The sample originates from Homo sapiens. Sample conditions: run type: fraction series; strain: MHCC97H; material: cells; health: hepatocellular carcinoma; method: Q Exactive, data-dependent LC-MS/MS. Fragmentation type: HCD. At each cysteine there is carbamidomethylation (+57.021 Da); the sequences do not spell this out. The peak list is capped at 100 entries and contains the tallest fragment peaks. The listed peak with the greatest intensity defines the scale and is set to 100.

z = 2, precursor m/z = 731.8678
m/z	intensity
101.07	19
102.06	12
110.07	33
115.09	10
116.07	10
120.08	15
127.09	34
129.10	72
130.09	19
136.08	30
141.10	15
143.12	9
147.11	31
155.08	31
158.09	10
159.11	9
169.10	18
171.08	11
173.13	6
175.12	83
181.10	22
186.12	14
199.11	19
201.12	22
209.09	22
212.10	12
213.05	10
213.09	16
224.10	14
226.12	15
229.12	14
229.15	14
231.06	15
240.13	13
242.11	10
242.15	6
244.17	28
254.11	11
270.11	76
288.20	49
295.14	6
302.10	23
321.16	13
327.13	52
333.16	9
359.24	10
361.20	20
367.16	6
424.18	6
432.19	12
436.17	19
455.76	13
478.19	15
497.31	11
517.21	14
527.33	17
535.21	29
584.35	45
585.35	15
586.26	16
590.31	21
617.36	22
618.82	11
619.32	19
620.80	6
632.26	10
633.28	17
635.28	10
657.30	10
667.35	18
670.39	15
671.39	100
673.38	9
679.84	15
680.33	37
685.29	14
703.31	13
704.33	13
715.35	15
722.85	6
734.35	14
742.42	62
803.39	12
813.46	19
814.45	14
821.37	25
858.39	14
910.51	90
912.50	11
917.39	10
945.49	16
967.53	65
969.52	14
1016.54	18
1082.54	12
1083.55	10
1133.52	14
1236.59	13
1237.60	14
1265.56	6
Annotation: y7 671.39 | y10 910.51 | y1 175.12 | internal GPD 270.11 | y11 967.53 | y8 742.42 | internal GPDG 327.13 | y2 288.20 | y6 584.35 | b6-H2O 535.21 | b2-H2O 209.09 | y13++ 590.31 | y9 813.46 | a2 199.11 | y15++ 667.35 | y5 527.33 | internal GPA 226.12 | b5-H2O 478.19 | internal SGP-H2O 224.10 | internal PAA 240.13 | y10++ 455.76 | b8-H2O 703.31 | a1 102.06 | y14++ 618.82 | internal SGP 242.11 | b7-H2O 632.26 | y3 359.24 | y1-NH3 158.09 | internal PGPD 367.16 | internal PGPDG 424.18
Match: EPGPDGPAASGPAAIR
Probability: 99%
PTMs: none
Calculated monoisotopic mass: 1461.7212 Da
Explained intensity: 45%
From protein: Spermidine synthase (SRM, P19623)
Residues: 2-17
Measured neutral mass: 1461.721 Da
Order not fixed by the main ion series: P4-D5, P12-A13